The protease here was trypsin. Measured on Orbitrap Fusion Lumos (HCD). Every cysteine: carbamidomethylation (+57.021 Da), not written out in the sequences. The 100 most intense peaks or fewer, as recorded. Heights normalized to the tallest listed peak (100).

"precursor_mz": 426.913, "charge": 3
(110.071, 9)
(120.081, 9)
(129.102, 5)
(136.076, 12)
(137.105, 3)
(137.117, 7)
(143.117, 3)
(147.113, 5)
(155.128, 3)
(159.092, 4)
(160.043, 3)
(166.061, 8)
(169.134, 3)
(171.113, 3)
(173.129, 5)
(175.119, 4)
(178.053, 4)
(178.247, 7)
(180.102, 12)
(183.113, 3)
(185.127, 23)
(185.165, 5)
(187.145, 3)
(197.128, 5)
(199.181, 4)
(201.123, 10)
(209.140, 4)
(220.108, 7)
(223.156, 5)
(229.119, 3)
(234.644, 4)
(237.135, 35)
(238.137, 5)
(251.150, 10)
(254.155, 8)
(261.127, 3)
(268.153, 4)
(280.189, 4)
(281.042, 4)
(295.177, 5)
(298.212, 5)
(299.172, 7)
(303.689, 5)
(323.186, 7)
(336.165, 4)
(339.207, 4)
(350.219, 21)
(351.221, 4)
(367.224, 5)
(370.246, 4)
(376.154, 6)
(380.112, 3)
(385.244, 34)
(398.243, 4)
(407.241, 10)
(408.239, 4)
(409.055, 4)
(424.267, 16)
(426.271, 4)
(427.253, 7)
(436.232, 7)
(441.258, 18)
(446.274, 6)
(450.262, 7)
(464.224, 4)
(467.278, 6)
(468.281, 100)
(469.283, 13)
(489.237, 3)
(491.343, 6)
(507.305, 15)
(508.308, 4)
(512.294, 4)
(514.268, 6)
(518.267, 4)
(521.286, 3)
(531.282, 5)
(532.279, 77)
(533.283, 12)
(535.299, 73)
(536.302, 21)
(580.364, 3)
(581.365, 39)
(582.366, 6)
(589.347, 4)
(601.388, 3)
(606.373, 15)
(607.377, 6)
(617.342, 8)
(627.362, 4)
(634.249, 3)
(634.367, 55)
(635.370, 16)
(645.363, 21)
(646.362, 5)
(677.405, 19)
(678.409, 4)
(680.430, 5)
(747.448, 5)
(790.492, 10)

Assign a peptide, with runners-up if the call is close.
VHIGQVIM(ox)SIR(+10)
Match confidence: very high, 99%
Other contenders: none

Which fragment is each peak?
{"468.281": "y(4)-CH4SO+", "532.279": "y(4)+", "535.299": "b(5)+", "634.367": "b(6)+", "581.365": "y(5)-CH4SO+", "237.135": "b(2)+", "385.244": "y(3)+", "185.127": "y(1)+", "536.302": "b(5)+ M+1", "645.363": "y(5)+", "350.219": "b(3)+", "635.370": "b(6)+ M+1", "507.305": "a(5)+", "606.373": "a(6)+", "469.283": "y(4)-CH4SO+ M+1", "533.283": "y(4)+ M+1", "201.123": "internal-SI", "407.241": "b(4)+", "251.150": "internal-HI", "110.071": "H immonium", "617.342": "b(6)-NH3+", "299.172": "internal-IGQ", "436.232": "internal-HIGQ", "323.186": "y(5)++", "607.377": "a(6)+ M+1", "582.366": "y(5)-CH4SO+ M+1", "514.268": "y(4)-H2O+", "680.430": "y(6)-CH4SO+", "298.212": "y(2)+", "747.448": "b(7)+", "238.137": "b(2)+ M+1", "223.156": "internal-HI-CO", "173.129": "internal-SI-CO", "646.362": "y(5)+ M+1", "268.153": "b(5)++", "398.243": "internal-IGQV", "518.267": "b(5)-NH3+", "209.140": "a(2)+", "508.308": "a(5)+ M+1", "351.221": "b(3)+ M+1", "183.113": "internal-SI-H2O", "143.117": "internal-IG-CO", "261.127": "internal-IM(ox)", "171.113": "internal-IG"}

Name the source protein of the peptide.
Ribosomal protein uL16-like (RPL10L, Q96L21), residues 129 to 139; number of other genes with the same peptide: 1.

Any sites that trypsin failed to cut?
Zero missed sites.